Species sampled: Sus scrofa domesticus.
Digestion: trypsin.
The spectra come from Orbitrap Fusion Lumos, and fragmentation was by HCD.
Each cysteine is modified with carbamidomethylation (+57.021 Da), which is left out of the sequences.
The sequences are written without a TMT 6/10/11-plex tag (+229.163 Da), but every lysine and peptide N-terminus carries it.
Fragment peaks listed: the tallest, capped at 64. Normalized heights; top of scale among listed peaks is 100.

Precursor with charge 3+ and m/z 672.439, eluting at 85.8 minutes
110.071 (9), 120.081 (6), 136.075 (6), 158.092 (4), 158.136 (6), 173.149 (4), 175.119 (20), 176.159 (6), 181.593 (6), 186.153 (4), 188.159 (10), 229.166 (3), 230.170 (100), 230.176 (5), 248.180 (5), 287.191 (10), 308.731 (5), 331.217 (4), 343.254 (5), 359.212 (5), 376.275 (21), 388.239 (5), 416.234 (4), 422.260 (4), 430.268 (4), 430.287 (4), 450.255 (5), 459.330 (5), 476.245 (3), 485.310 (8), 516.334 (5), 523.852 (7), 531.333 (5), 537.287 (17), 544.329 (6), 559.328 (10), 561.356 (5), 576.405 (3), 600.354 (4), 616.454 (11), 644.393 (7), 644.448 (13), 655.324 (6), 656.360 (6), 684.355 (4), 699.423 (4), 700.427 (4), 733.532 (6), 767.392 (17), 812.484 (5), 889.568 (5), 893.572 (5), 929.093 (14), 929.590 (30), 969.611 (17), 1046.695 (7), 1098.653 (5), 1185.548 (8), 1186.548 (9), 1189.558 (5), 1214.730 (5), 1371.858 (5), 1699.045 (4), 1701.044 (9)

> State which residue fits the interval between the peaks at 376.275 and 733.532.
The separation is 357.257, consistent with lysine (K) with a TMT 6/10/11-plex tag at residue mass 357.258.

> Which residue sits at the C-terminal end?
Lysine (K).

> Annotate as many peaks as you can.
  376.275 y1
  733.532 y2
  459.330 y4^2
  1046.695 y5
  523.852 y5^2
  1371.858 y8
  287.191 b1
  644.448 b2
  969.611 b5
  485.310 b5^2
  1098.653 b6
  616.454 a2
  230.170 intact tag

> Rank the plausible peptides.
1) GKPLDEALKK	almost certain, 99%

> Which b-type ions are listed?
b1, b2, b5 and b6.